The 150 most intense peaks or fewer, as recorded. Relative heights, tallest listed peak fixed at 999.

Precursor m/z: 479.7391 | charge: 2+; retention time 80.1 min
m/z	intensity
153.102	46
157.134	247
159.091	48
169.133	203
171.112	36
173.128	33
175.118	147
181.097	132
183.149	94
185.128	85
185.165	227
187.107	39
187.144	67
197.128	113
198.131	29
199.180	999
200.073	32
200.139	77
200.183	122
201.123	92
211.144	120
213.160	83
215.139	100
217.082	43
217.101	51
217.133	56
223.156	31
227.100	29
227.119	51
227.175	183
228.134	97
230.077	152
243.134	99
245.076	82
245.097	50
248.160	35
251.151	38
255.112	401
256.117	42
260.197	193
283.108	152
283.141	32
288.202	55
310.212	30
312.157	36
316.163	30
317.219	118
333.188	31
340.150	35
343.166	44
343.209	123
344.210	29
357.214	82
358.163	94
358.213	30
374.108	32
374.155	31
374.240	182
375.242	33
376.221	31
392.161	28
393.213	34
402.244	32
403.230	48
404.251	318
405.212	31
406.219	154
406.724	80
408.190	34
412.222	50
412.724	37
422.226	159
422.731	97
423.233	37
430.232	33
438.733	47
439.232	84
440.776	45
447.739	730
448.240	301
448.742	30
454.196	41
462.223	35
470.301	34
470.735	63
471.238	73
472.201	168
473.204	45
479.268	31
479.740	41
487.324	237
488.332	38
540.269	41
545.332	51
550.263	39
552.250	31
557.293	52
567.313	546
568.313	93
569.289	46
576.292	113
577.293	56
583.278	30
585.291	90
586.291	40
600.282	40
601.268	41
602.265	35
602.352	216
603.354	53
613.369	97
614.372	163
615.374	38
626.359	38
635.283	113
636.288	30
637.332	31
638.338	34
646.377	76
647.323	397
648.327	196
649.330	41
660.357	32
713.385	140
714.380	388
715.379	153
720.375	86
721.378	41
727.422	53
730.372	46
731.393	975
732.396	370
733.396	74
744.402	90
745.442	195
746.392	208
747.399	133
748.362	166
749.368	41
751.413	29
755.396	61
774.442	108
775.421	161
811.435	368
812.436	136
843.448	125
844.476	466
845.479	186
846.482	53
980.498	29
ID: M(ox)PFYSGIK
How sure: 0.50
Alternative assignments: M(ox)PFYSGLK (prob. 0.50)
The sequence fits with Ile and with Leu.
Neutral mass: 957.464 Da
Ion assignments for the first candidate: 181.097 is b2-CH4SO, 217.101 is a2, 245.097 is b2, 260.197 is y2, 317.219 is y3, 374.155 is b3-H2O, 392.161 is b3, 404.251 is y4, 406.219 is y7++, 406.724 is y7++ iso1, 447.739 is prec-CH4SO++, 448.240 is prec-CH4SO++ iso1, 448.742 is prec-CH4SO++ iso2, 470.735 is prec-H2O++, 471.238 is prec-H2O++ iso1, 479.740 is prec++, 567.313 is y5, 568.313 is y5 iso1, 635.283 is b6-CH4SO, 636.288 is b6-CH4SO iso1, 714.380 is y6, 715.379 is y6 iso1, 748.362 is b7-CH4SO, 749.368 is b7-CH4SO iso1, 811.435 is y7, 812.436 is y7 iso1

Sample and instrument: Species sampled: Aquifex aeolicus. Recorded for this sample: strain: VF5; material: cells; medium: SME mineral medium with thiosulfate under H2/CO2; time: late exponential phase; extract: total protein extract (5% SDS), S-Trap digestion. Proteolytic enzyme: trypsin. Fragmentation by HCD; spectra measured on Q Exactive.